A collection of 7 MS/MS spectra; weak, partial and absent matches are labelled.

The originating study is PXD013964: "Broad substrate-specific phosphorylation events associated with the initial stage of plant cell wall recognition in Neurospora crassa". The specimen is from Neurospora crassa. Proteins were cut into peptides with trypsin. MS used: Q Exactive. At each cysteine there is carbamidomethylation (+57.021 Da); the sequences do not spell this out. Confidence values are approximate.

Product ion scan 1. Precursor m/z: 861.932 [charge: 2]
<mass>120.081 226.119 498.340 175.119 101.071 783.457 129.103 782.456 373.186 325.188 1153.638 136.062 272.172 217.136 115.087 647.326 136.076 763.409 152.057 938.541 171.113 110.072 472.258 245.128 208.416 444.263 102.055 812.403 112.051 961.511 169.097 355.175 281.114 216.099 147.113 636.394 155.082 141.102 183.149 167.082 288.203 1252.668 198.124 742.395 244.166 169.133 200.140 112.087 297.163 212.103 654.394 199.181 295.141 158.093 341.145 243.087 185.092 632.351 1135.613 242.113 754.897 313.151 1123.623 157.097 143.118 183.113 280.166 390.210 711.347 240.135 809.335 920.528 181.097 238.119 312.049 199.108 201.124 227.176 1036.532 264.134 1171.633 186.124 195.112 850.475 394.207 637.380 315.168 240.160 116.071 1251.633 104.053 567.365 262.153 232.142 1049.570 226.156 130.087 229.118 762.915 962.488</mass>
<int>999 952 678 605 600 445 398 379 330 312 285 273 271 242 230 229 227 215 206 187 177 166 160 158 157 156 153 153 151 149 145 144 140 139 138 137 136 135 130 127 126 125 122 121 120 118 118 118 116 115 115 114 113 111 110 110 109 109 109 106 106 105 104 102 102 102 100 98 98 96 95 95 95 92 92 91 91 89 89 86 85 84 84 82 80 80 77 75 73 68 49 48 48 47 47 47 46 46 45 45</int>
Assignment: FPQVSQGQVSS[Phospho]PIIR
ID confidence: 90%
Runners-up: FPQVSQGQVS[Phospho]SPIIR (5%)
Peaks accounted for for the first candidate: 101.07 [immonium Q], 112.09 [immonium R-NH3], 120.08 [immonium F], 158.09 [y1-NH3+], 175.12 [y1+], 217.14 [a2+], 245.13 [b2+], 288.20 [y2+], 315.17 [internal-QVS], 325.19 [internal-PQV], 355.18 [b3-H2O+], 373.19 [b3+], 444.26 [a4+], 472.26 [b4+], 498.34 [y4+], 567.37 [y5-H3PO4+], 647.33 [y5-H2O+], 654.39 [y6-H3PO4+], 938.54 [y9-H3PO4+], 1036.53 [y9+], 1153.64 [y11-H3PO4+]

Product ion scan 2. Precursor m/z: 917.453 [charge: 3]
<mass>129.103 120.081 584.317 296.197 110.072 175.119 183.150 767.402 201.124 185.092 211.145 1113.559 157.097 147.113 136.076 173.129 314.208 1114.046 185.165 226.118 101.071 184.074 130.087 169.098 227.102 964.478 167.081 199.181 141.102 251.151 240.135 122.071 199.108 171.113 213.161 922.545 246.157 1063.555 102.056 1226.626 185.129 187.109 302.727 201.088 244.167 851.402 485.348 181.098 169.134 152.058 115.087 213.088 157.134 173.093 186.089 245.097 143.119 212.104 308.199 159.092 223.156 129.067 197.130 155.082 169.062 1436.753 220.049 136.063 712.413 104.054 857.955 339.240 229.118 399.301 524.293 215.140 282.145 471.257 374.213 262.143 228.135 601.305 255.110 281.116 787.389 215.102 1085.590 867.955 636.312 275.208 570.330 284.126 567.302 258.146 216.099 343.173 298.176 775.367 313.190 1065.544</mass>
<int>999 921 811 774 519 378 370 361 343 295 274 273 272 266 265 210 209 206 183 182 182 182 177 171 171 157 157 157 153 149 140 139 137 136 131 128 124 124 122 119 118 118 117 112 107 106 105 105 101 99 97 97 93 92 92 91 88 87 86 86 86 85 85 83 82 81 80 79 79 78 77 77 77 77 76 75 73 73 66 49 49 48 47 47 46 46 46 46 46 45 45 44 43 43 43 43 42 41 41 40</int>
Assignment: LSLIPSEES[Phospho]PSKMDFSPIKPPQSR
ID confidence: 60%
Runners-up: LSLIPS[Phospho]EESPSKMDFSPIKPPQSR (15%); LSLIPSEESPSKMDFS[Phospho]PIKPPQSR (10%)
Peaks accounted for for the first candidate: 101.07 [immonium Q], 102.06 [immonium E], 104.05 [immonium M], 120.08 [immonium F], 173.13 [a2+], 175.12 [y1+], 201.12 [b2+], 296.20 [b3-H2O+], 298.18 [internal-IPS], 313.19 [internal-PSK], 314.21 [b3+], 339.24 [internal-PIK], 584.32 [y5+], 712.41 [y6+], 857.96 [y15++], 922.55 [y8+], 1113.56 [y20-H3PO4++], 1226.63 [y22-H3PO4++]

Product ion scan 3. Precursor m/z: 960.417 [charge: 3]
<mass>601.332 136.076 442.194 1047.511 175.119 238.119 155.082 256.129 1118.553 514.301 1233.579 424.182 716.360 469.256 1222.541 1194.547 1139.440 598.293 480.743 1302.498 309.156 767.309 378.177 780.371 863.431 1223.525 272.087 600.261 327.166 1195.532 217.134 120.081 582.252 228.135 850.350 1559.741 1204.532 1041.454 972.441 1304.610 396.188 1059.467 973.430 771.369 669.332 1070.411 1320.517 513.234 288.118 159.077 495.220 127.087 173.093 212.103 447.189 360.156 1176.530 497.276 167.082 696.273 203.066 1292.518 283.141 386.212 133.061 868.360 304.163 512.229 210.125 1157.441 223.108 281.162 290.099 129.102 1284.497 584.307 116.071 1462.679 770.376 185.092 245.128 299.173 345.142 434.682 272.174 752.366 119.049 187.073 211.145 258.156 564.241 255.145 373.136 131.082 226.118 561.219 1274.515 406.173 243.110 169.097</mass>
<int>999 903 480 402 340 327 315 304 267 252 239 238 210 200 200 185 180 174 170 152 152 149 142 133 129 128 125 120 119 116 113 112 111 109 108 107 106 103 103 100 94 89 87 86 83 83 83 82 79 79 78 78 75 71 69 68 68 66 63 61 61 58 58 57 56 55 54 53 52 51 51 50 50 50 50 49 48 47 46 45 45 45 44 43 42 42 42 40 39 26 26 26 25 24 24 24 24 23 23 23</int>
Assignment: RTQT[Phospho]EATSDSYPGTADASPFDSPLER
ID confidence: 95%
Runners-up: none in contention
Peaks accounted for: 120.08 [immonium F], 127.09 [internal-PG-CO], 131.08 [internal-GT-CO], 136.08 [immonium Y], 155.08 [internal-PG], 159.08 [internal-GT], 167.08 [internal-SP-H2O], 173.09 [internal-AT], 175.12 [y1+], 185.09 [internal-SP], 187.07 [internal-AD], 203.07 [internal-SD], 211.15 [internal-PL], 217.13 [internal-PF-CO], 238.12 [internal-PGT-H2O], 245.13 [internal-PF], 256.13 [internal-PGT], 258.16 [b2+], 272.09 [internal-SDS-H2O], 288.12 [internal-TAD], 290.10 [internal-SDS], 304.16 [y2+], 327.17 [internal-PGTA], 345.14 [internal-GTAD], 360.16 [internal-PFD], 386.21 [b3+], 434.68 [b7++], 442.19 [internal-PGTAD], 447.19 [internal-SPFD], 469.26 [b4-H3PO4+], 480.74 [y8++], 497.28 [y4-NH3+], 513.23 [internal-PGTADA], 514.30 [y4+], 584.31 [y5-NH3+], 598.29 [b5-H3PO4+], 601.33 [y5+], 669.33 [b6-H3PO4+], 696.27 [b5+], 716.36 [y6+], 767.31 [b6+], 770.38 [b7-H3PO4+], 771.37 [y15-H2O++], 780.37 [y15++], 850.35 [b7-H2O+], 863.43 [y7+], 868.36 [b7+], 972.44 [b9-H3PO4+], 1047.51 [y9+], 1059.47 [b10-H3PO4+], 1070.41 [b9+], 1118.55 [y10+], 1139.44 [b10-H2O+], 1157.44 [b10+], 1222.54 [b11-H3PO4+], 1233.58 [y11+], 1292.52 [a11+], 1302.50 [b11-H2O+], 1304.61 [y12+], 1320.52 [b11+], 1462.68 [y14+], 1559.74 [y15+]

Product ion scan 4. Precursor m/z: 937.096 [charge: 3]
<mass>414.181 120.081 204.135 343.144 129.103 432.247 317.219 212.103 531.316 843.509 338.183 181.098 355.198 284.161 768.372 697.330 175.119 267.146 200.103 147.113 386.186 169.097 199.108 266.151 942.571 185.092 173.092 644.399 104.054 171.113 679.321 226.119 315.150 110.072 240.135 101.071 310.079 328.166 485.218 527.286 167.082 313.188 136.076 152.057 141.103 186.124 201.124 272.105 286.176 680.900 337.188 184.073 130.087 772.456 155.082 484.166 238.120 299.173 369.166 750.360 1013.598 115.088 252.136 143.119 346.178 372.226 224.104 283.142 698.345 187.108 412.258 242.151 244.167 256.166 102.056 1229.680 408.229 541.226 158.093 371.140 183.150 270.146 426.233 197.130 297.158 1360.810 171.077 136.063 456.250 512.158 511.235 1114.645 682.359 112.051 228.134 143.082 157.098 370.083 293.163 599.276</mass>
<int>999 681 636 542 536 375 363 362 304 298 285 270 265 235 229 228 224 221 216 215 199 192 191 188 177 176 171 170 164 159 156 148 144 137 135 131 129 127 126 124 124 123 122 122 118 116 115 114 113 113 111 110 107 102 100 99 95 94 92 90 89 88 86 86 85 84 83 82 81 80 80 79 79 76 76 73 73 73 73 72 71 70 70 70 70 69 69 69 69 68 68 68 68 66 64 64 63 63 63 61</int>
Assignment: AAS[Phospho]MAPSVAPTFS[Phospho]TTDTAVAQIVDIGK
ID confidence: 35%
Runners-up: AAS[Phospho]MAPSVAPT[Phospho]FSTTDTAVAQIVDIGK (25%); AAS[Phospho]MAPSVAPTFST[Phospho]TDTAVAQIVDIGK (25%); AAS[Phospho]MAPSVAPTFSTT[Phospho]DTAVAQIVDIGK (15%)
Peaks accounted for for the first candidate: 101.07 [immonium Q], 104.05 [immonium M], 115.09 [a2+], 120.08 [immonium F], 129.10 [y1-H2O+], 130.09 [y1-NH3+], 141.10 [internal-AP-CO], 143.08 [b2+], 143.12 [internal-VA-CO], 147.11 [y1+], 155.08 [internal-TA-H2O], 157.10 [internal-PS-CO], 167.08 [internal-PS-H2O], 169.10 [internal-AP], 171.11 [internal-VA], 173.09 [internal-TA], 181.10 [internal-PT-H2O], 185.09 [internal-PS], 186.12 [y2-H2O+], 187.11 [y2-NH3+], 199.11 [internal-PT], 200.10 [internal-AQ], 204.14 [y2+], 212.10 [b3-H3PO4+], 242.15 [internal-QI], 252.14 [internal-APT-H2O], 266.15 [internal-PSV-H2O], 270.15 [internal-APT], 284.16 [internal-PSV], 299.17 [internal-VAQ], 310.08 [b3+], 313.19 [internal-AQI], 317.22 [y3+], 328.17 [internal-PTF-H2O], 343.14 [b4-H3PO4+], 346.18 [internal-PTF], 355.20 [internal-APSV], 370.08 [internal-AS[Phospho]M], 412.26 [internal-VAQI], 414.18 [b5-H3PO4+], 432.25 [y4+], 484.17 [a5+], 511.24 [b6-H3PO4+], 512.16 [b5+], 531.32 [y5+], 644.40 [y6+], 697.33 [b8-H3PO4+], 768.37 [b9-H3PO4+], 772.46 [y7+], 942.57 [y9+], 1013.60 [y10+], 1114.65 [y11+], 1229.68 [y12+]

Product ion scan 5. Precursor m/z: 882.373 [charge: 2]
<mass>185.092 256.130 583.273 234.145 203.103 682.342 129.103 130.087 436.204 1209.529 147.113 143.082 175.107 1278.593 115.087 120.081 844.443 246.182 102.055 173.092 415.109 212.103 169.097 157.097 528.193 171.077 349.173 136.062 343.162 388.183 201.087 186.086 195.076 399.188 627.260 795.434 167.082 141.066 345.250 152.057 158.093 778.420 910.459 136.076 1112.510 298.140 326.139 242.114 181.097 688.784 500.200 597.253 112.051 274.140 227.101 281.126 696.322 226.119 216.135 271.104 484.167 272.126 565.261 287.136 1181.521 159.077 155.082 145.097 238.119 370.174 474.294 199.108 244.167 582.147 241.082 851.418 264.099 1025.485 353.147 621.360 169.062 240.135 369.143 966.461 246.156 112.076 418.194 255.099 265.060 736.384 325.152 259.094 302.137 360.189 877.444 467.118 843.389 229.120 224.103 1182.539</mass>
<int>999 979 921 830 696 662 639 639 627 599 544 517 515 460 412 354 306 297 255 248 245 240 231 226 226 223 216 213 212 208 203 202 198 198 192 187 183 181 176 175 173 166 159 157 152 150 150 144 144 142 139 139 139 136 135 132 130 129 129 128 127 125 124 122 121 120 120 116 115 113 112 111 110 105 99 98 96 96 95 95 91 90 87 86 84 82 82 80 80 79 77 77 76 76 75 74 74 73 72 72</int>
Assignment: TTANPS[Phospho]SDDIVFSDSK
ID confidence: 95%
Runners-up: none in contention
Peaks accounted for: 120.08 [immonium F], 129.10 [y1-H2O+], 130.09 [y1-NH3+], 145.10 [internal-TA-CO], 147.11 [y1+], 155.08 [internal-TA-H2O], 158.09 [internal-AN-CO], 173.09 [internal-TA], 175.11 [a2+], 185.09 [b2-H2O+], 186.09 [internal-AN], 203.10 [b2+], 212.10 [internal-NP], 216.14 [y2-H2O+], 229.12 [internal-DI], 234.15 [y2+], 256.13 [b3-H2O+], 265.06 [internal-PS[Phospho]], 274.14 [b3+], 287.14 [internal-TAN], 349.17 [y3+], 360.19 [a4+], 370.17 [b4-H2O+], 388.18 [b4+], 418.19 [y4-H2O+], 436.20 [y4+], 467.12 [internal-PS[Phospho]SD], 565.26 [y5-H2O+], 582.15 [internal-PS[Phospho]SDD], 583.27 [y5+], 682.34 [y6+], 688.78 [y12++], 910.46 [y8+], 1025.49 [y9+], 1112.51 [y10+], 1278.59 [y12-H3PO4+]

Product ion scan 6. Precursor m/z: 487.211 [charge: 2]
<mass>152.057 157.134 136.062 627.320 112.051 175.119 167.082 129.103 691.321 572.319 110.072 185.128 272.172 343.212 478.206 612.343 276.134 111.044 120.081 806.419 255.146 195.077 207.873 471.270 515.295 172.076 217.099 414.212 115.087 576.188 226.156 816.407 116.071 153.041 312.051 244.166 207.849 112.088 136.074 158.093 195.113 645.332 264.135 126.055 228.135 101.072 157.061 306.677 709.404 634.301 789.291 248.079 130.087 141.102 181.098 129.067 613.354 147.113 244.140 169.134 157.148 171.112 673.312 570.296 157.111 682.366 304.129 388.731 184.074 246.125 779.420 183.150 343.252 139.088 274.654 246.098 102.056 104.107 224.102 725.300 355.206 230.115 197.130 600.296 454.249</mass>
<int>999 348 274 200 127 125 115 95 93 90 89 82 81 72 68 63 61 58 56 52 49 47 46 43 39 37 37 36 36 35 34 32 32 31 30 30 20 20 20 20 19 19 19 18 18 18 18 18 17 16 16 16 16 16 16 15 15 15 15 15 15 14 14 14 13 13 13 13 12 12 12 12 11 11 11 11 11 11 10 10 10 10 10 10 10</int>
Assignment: S[Phospho]SFTQAPR
ID confidence: 85%
Runners-up: SS[Phospho]FTQAPR (10%)
Peaks accounted for for the first candidate: 101.07 [immonium Q], 112.09 [immonium R-NH3], 120.08 [immonium F], 157.06 [b2-H3PO4+], 157.11 [y1-H2O+], 158.09 [y1-NH3+], 175.12 [y1+], 255.15 [y2-NH3+], 272.17 [y2+], 304.13 [b3-H3PO4+], 343.21 [y3+], 454.25 [y4-NH3+], 471.27 [y4+], 478.21 [parent-H2O++], 572.32 [y5+], 806.42 [y7+]

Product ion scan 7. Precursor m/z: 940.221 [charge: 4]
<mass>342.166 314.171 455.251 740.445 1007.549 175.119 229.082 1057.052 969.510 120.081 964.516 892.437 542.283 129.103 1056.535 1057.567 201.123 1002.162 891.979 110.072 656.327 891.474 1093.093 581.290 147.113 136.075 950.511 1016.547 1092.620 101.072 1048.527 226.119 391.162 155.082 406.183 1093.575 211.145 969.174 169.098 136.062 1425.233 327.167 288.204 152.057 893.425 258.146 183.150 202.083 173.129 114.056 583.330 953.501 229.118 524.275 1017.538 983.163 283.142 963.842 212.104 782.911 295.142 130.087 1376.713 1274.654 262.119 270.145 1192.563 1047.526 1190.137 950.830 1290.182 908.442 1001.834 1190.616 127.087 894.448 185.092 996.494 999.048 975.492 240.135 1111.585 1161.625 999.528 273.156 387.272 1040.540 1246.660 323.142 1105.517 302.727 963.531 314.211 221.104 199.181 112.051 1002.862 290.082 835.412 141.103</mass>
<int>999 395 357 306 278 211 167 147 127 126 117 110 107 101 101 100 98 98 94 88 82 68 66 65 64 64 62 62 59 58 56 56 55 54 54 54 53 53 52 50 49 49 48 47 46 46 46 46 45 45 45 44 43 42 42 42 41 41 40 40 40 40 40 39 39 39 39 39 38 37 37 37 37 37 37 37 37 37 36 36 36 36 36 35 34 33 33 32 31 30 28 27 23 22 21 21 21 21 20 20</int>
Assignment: [Acetyl]-ADLLSGGVGPATSNGHAVPSPRPTVPSQTGS[Phospho]PQQVIR
ID confidence: 60%
Runners-up: [Acetyl]-ADLLSGGVGPATSNGHAVPS[Phospho]PRPTVPSQTGSPQQVIR (10%); [Acetyl]-ADLLSGGVGPATSNGHAVPSPRPTVPSQT[Phospho]GSPQQVIR (5%); [Acetyl]-ADLLSGGVGPATSNGHAVPSPRPTVPS[Phospho]QTGSPQQVIR (5%); something else (20%)
Peaks accounted for for the first candidate: 101.07 [immonium Q], 110.07 [immonium H], 114.06 [b1+], 127.09 [internal-GP-CO], 141.10 [internal-PA-CO], 155.08 [internal-GP], 169.10 [internal-PA], 173.13 [internal-LS-CO], 175.12 [y1+], 185.09 [internal-PS], 201.12 [internal-LS], 202.08 [internal-SN], 226.12 [internal-PQ], 229.08 [b2+], 229.12 [internal-DL], 240.14 [internal-LSG-H2O], 258.15 [internal-LSG], 270.15 [internal-PAT], 288.20 [y2+], 314.17 [a3+], 327.17 [internal-GPAT], 342.17 [b3+], 387.27 [y3+], 455.25 [b4+], 524.28 [b5-H2O+], 542.28 [b5+], 581.29 [b6-H2O+], 656.33 [b7+], 740.45 [y6+], 1001.83 [y29+++], 1002.16 [y29+++ M+1], 1007.55 [y19-H3PO4++], 1047.53 [y19-H2O++], 1056.54 [y19++], 1246.66 [y24-H3PO4++], 1274.65 [b27-NH3++], 1290.18 [y25-H3PO4++]